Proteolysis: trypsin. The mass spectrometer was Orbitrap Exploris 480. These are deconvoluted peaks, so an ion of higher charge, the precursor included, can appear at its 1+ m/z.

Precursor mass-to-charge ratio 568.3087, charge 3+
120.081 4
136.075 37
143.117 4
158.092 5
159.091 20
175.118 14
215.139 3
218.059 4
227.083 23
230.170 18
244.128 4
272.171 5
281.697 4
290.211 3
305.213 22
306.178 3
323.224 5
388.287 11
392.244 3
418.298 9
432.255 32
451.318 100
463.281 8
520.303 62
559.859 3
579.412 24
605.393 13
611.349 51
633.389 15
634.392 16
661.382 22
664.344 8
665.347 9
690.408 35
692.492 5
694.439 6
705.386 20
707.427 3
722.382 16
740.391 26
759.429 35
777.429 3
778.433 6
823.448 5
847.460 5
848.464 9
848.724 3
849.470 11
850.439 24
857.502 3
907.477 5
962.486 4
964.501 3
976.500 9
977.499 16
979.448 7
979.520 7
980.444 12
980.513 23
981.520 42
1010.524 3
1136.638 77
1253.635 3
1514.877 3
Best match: [+304.2071]-SAGIGC[+57.0215]LEC[+57.0215]K[+304.2071]
Est. probability: 99%
PTMs: a TMTpro tag on the N-terminus, carbamidomethylation on C6, carbamidomethylation on C9 and a TMTpro tag on K10
Elemental formula: C59[13C]14H125N15[15N]4O22S2
Precursor error: +0.2 ppm
Explained intensity: 38%
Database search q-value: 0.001
Peak assignments: 305.213 -> whole tag, 306.178 -> y_2 2+, 392.244 -> b_1, 451.318 -> y_1, 463.281 -> b_2, 520.303 -> b_3, 605.393 -> a_4, 611.349 -> y_2, 633.389 -> b_4, 690.408 -> b_5, 722.382 -> y_3-H2O, 740.391 -> y_3, 850.439 -> b_6